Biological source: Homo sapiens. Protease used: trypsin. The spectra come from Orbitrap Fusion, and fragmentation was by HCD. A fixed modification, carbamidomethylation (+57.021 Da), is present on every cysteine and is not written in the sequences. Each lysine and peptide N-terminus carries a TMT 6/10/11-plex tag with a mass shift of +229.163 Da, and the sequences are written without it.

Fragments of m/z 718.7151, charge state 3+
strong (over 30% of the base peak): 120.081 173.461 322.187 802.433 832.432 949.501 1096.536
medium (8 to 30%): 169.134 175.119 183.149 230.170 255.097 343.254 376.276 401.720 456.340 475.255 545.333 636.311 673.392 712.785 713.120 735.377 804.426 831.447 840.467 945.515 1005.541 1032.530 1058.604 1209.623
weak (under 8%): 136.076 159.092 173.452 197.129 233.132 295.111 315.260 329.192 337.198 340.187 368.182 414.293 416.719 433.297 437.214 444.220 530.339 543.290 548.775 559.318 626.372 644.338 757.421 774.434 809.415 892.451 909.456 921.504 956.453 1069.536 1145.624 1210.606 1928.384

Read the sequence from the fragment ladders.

The neutral mass is 2153.123 Da for the 3+ precursor at m/z 718.7151.

In the y series, reading runs from the C-terminus and begins at water plus a proton (19.018):
y1 175.119: +156.101 = R
y2 322.187: +147.068 = F
y3 437.214: +115.027 = perhaps D
y? 636.311: +199.097 = possibly A + Q
y? 735.377: +99.066 = V
y? 832.432: +97.055 = P
y? 945.515: +113.083 = L/I
y? 1058.604: +113.089 = L/I
Difference between MH+ and the last y ion: 1095.53 = a gap, not read here

b ladder (N-terminus first), start = proton (1.007):
b1 343.254: +342.247 = L/I with the terminal +229.16
b2 414.293: +71.039 = A
b3 545.333: +131.040 = M
b4 673.392: +128.059 = Q
b5 802.433: +129.041 = E
b6 949.501: +147.068 = F
b7 1096.536: +147.035 = M(+15.99)
b8 1209.623: +113.087 = L/I

Reading, N- to C-terminus: LAMQEFM[Oxidation]LLPV[gap 199.097][gap 115.027]FR (unresolved stretches are given as masses). Each L may be isoleucine.

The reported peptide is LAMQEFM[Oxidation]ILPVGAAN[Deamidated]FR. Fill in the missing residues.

199.097 = GAA (calculated 199.096)
115.027 = N[Deamidated] (calculated 115.027)
Whole peptide: calculated 2153.122 Da, measured 2153.123.

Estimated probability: 0.99
Fragment ions: immonium F = 120.081 | int PV-28 = 169.134 | y1 = 175.119 | int PV = 197.129 | intact tag = 230.170 | int FM[Oxidation] = 295.111 | a1 = 315.260 | y2 = 322.187 | b1 = 343.254 | b2 = 414.293 | y8^2 = 416.719 | y3 = 437.214 | b3 = 545.333 | y6 = 636.311 | b4 = 673.392 | y7 = 735.377 | a5 = 774.434 | b5 = 802.433 | y8 = 832.432 | a6 = 921.504 | y9 = 945.515 | b6 = 949.501 | y10 = 1058.604 | b7 = 1096.536 | b8-64 = 1145.624 | b8 = 1209.623